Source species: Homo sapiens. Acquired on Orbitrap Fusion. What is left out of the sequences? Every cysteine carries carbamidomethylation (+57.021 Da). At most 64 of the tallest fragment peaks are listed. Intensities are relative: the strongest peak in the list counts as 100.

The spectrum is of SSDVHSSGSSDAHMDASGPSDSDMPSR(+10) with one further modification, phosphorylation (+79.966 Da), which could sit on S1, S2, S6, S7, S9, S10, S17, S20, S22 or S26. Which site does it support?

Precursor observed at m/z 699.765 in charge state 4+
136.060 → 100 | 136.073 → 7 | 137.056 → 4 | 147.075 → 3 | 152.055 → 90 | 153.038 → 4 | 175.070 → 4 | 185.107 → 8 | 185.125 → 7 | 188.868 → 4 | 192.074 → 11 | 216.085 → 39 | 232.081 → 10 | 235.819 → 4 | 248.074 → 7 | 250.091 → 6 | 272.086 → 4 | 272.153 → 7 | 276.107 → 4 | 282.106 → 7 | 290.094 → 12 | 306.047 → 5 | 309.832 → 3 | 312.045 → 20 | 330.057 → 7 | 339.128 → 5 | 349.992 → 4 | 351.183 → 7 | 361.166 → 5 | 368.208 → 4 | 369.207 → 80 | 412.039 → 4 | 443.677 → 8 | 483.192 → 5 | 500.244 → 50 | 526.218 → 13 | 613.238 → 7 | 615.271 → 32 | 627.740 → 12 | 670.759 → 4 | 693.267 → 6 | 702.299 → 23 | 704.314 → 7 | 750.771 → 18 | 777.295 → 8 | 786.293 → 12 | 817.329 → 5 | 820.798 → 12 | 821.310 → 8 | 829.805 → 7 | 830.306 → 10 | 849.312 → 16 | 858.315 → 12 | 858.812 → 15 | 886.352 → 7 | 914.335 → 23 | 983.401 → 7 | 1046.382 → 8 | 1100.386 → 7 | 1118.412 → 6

y_6 at 702.299 and y_7 at 817.329 will fit S20 but will not fit S22. There is a fit between b_17(2+) at 829.805 and b_18(2+) at 858.315 and S20, and none between b_17(2+) at 829.805 and b_18(2+) at 858.315 and S17. It is S20, and not S26, that fits y_3 at 369.207, y_4 at 500.244 and y_5 at 615.271. Site = S20; peptide = SSDVHSSGSSDAHMDASGPS(ph)DSDMPSR(+10).

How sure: probable
Peak labels: y_1 = 185.13; y_2 = 272.15; y_3 = 369.21; y_3(2+) = 185.11; y_4 = 500.24; y_5 = 615.27; y_6 = 702.30; y_7 = 817.33; b_2 = 175.07; b_3 = 290.09; b_5 = 526.22; b_6 = 613.24; b_11 = 1046.38; b_13(2+) = 627.74; b_14(2+) = 693.27; b_15(2+) = 750.77; b_16(2+) = 786.29; b_17(2+) = 829.81; b_18(2+) = 858.32; y_8-98 = 886.35; y_8-98(2+) = 443.68; y_9-98 = 983.40; b_3-18 = 272.09; b_16-18(2+) = 777.30; b_17-18(2+) = 820.80; b_18-18(2+) = 849.31; a_2 = 147.08; b_17-18(2+)+i = 821.31; b_17(2+)+i = 830.31; b_18(2+)+i = 858.81